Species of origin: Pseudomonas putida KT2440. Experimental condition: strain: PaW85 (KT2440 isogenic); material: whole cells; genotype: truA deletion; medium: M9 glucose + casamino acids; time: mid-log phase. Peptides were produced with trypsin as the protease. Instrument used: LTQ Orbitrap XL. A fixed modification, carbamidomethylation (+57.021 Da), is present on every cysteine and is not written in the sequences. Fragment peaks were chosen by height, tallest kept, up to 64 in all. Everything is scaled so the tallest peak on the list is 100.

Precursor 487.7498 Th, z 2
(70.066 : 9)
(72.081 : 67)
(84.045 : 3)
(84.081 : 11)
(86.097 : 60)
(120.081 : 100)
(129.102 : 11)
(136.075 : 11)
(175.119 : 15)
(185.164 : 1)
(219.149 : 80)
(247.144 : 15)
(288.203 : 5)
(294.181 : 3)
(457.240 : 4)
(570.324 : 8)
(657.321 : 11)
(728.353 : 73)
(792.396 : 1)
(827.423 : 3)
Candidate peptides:
#1 FVAGFFMR | 0.99
PTMs: none
Monoisotopic mass: 973.4844 Da
Share of listed intensity explained: 74%
Source protein: DUF1173 domain-containing protein (PP_3445, Q88HB5)
Order not shown by the fragments: G4-M7
Marked peaks:
72.081  immonium V
120.081  immonium F
175.119  y1
219.149  a2
247.144  b2
657.321  y5
728.353  y6
827.423  y7